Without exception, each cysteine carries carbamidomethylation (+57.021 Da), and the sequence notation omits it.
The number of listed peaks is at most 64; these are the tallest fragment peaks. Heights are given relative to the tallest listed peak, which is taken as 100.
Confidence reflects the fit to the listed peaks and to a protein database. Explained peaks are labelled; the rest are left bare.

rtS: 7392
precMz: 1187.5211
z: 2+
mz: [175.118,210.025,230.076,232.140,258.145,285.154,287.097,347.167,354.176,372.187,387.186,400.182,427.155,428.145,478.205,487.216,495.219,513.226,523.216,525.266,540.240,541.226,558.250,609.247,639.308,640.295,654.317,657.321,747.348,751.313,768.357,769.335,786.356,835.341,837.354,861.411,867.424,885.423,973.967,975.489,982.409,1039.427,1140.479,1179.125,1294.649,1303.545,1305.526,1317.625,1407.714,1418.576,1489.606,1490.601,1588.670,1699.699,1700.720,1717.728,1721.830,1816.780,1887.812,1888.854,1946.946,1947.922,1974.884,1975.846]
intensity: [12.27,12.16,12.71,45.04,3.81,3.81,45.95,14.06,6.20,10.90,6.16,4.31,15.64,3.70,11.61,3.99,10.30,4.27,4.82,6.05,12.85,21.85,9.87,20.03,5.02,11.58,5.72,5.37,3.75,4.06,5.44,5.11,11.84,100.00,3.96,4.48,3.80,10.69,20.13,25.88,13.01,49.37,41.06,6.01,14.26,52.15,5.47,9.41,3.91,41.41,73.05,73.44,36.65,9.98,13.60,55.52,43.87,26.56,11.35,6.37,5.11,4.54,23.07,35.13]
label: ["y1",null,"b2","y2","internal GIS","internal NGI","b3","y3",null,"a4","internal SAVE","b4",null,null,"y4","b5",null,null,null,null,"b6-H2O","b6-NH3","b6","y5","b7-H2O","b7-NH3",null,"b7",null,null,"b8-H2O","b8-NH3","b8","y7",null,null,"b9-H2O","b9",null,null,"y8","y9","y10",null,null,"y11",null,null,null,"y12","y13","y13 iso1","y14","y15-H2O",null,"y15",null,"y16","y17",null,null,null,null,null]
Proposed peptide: DNGISAVEVADYTGFPEMMDGR
ID confidence: 0.99
Not ruled out: none
Modified residues: none
Formula: C100H152N26O37S2
Explained intensity: 74%
Cleavages seen: 19 of 21
Observed mass: 2373.028 Da

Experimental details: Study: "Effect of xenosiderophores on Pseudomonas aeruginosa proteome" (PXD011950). Sampled organism(s): Pseudomonas aeruginosa PAO1. Sample details: strain: PAO1; material: cell lysate; medium: iron-starvation medium. Proteins were digested with trypsin. Instrument of acquisition: Q Exactive.